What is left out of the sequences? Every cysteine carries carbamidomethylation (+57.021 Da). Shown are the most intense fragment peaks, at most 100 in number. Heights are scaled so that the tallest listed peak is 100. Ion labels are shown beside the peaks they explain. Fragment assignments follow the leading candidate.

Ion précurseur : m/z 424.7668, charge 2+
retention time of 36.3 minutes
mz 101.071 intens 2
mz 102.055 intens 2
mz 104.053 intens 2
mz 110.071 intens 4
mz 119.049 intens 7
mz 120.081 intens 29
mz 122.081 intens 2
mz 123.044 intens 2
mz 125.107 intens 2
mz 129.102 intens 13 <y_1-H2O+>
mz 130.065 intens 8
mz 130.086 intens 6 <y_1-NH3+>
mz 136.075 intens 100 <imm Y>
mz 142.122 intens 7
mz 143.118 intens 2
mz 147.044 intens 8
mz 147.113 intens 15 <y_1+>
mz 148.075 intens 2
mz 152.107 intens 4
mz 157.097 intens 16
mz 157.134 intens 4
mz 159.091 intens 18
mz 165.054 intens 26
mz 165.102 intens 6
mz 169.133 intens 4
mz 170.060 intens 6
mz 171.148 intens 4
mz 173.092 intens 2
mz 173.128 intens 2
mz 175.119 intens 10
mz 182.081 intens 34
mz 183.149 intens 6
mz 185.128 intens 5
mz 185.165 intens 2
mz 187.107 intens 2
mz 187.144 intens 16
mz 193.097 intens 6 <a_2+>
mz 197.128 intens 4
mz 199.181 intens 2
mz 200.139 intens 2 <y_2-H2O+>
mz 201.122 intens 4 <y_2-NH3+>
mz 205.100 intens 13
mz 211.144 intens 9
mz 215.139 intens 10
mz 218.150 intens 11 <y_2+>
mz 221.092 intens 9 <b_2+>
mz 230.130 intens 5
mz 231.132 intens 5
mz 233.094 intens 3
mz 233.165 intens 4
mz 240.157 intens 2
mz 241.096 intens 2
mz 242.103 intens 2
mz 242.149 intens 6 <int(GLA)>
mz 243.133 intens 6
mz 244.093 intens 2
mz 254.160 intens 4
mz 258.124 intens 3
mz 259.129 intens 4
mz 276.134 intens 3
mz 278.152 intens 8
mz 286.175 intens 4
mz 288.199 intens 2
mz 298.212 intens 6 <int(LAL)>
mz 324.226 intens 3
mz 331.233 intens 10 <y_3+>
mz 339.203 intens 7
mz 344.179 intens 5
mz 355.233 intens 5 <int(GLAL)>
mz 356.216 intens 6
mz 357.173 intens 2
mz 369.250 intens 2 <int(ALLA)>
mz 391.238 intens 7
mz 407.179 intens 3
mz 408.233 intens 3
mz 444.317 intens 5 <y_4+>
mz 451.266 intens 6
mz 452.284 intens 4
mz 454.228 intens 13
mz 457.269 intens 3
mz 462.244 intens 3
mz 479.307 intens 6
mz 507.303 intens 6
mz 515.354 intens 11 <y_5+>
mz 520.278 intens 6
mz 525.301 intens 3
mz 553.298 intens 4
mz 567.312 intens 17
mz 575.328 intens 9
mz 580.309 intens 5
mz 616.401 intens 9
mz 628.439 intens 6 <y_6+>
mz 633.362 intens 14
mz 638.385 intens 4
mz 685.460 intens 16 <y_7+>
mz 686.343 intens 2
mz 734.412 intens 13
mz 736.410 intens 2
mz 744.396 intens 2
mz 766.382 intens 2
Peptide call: YGLALLAK
Confidence: 0.99
PTMs: none | Chemical formula: C41H69N9O10 | Cleavages seen: 7 of 7 | Residues the ladder does not order: none

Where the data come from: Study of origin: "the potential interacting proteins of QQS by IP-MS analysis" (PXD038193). Biological source: Arabidopsis thaliana. Conditions of this sample: material: anthers; time: flower stage 12-15; genotype: QQS overexpression (35S:QQS-Flag); extract: anti-FLAG immunoprecipitation. Digestion of the proteins employed trypsin. Note that the data were acquired on LTQ with HCD fragmentation.